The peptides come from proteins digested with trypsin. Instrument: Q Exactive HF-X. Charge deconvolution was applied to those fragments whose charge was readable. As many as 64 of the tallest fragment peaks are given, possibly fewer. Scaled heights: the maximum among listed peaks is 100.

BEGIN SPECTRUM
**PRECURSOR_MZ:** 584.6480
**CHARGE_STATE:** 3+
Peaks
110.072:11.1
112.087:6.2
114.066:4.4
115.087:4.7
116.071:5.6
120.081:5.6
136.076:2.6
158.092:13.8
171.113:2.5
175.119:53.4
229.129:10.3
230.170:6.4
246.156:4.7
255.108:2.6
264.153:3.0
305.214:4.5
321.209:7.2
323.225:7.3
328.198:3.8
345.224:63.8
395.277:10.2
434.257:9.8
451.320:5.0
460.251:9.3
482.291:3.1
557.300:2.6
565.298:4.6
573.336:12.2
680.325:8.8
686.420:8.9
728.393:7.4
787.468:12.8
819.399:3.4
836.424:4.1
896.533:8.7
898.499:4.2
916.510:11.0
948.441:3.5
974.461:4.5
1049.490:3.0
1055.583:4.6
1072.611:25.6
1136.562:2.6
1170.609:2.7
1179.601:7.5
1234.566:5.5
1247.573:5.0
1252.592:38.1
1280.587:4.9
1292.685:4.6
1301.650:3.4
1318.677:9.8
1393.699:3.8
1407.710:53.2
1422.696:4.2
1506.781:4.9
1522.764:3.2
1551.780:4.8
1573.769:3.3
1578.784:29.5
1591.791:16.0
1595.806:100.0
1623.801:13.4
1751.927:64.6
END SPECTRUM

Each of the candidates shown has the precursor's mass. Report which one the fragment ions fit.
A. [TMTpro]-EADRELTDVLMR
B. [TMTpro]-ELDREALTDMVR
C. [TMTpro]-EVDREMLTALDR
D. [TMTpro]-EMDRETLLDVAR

The answer is D. Count of matched b and y ions: 3 for A, 3 for B, 3 for C and 18 for D.

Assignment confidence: confident
Fragment ions:
112.087: Imm-R-NH3
158.092: y1-NH3
171.113: int(VA)
175.119: y1
229.129: y2-NH3
246.156: y2
305.214: intact tag
328.198: y3-NH3
345.224: y3
434.257: b1
460.251: y4
565.298: b2
573.336: y5
680.325: b3
686.420: y6
787.468: y7
819.399: b4-NH3
836.424: b4
898.499: y8-H2O
916.510: y8
948.441: b5-NH3
1049.490: b6-NH3
1055.583: y9-NH3
1072.611: y9
1170.609: y10-NH3
1179.601: b7
1292.685: b8
1301.650: y11-NH3
1318.677: y11
1407.710: b9
1506.781: b10
1751.927: p